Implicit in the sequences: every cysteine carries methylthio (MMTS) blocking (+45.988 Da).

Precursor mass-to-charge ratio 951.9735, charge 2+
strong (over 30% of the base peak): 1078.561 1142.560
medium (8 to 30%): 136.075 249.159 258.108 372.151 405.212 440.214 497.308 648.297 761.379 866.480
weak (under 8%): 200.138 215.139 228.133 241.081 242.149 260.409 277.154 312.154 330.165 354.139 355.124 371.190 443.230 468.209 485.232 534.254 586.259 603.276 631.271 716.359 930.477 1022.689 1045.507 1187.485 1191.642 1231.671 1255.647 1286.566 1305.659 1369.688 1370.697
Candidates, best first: {"YIQENIPDLNIM(ox)GNPR": 0.99}
Mods: oxidation on M12; Elemental formula: C82H131N23O27S; Calculated mass: 1901.9305 Da; Error: +1.0 ppm; Intensity explained: 85%; Bonds covered: 8 of 15; Taxon: Saccharomyces cerevisiae; Neutral mass: 1901.932 Da; Order taken from the database: Y1-I2, L9-M12, G13-R16
Fragment annotation: 136.075 Y immonium, 200.138 int(NI-CO), 228.133 int(NI), 242.149 int(IQ), 249.159 a(2)+, 258.108 int(QE), 277.154 b(2)+, 354.139 int(QEN-H2O), 371.190 int(IQE), 372.151 int(QEN), 405.212 b(3)+, 440.214 int(NIPD), 443.230 y(4)+, 485.232 int(IQEN), 534.254 b(4)+, 631.271 b(5)-NH3+, 648.297 b(5)+, 761.379 b(6)+, 866.480 y(8)-CH4SO+, 930.477 y(8)+, 1045.507 y(9)+, 1078.561 y(10)-CH4SO+, 1142.560 y(10)+, 1191.642 y(11)-CH4SO+, 1255.647 y(11)+, 1369.688 y(12)+, 1370.697 y(12)+ iso1

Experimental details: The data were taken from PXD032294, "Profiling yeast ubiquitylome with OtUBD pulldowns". The sample material stems from Saccharomyces cerevisiae. Sample conditions: material: whole cell lysate, affinity pulldown eluate; medium: YPD; time: mid-exponential phase. Protease: trypsin. Analysis was carried out on Q Exactive.